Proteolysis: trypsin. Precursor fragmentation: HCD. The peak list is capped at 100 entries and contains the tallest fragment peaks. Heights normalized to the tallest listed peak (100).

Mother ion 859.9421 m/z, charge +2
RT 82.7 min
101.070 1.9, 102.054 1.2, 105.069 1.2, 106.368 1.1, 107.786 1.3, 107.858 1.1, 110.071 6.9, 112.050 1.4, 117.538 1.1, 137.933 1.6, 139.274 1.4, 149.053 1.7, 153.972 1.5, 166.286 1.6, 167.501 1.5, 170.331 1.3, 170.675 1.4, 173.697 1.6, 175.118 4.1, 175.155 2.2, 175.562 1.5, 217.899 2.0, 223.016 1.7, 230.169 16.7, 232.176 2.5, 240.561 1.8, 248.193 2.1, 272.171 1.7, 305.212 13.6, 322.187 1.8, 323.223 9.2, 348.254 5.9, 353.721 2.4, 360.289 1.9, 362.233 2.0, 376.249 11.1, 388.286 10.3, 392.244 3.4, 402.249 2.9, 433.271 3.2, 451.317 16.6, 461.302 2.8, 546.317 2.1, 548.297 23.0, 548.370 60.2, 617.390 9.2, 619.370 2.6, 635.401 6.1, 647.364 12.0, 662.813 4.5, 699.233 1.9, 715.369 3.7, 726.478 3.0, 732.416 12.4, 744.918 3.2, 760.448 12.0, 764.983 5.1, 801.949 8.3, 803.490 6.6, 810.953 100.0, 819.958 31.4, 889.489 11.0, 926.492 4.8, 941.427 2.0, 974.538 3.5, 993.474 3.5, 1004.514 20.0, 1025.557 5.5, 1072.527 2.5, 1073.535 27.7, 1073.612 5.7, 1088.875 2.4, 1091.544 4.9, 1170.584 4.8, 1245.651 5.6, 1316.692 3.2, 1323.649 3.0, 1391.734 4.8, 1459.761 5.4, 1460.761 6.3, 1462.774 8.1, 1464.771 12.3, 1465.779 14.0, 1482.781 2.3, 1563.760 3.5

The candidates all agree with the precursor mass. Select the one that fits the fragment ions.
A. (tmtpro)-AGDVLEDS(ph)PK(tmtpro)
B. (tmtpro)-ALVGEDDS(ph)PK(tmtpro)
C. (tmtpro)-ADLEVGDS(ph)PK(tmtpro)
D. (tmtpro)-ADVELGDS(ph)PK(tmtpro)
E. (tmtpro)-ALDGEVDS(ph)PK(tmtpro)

A. Series b and y, matched ions: 11 for A, 6 for B, 6 for C, 6 for D and 6 for E.

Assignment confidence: almost certain, 99%
Fragment annotation: 102.054 imm(E), 305.212 whole tag, 348.254 a1, 376.249 b1, 433.271 b2, 451.317 y1, 548.297 b3, 548.370 y2, 617.390 y3-H3PO4, 619.370 a4, 647.364 b4, 715.369 y3, 732.416 y4-H3PO4, 760.448 b5, 810.953 p-H3PO4(2+), 889.489 b6, 941.427 y5-H2O, 974.538 y6-H3PO4, 1004.514 b7, 1072.527 y6, 1073.535 b8-H3PO4, 1073.612 y7-H3PO4, 1170.584 b9-H3PO4, 1245.651 y9-H3PO4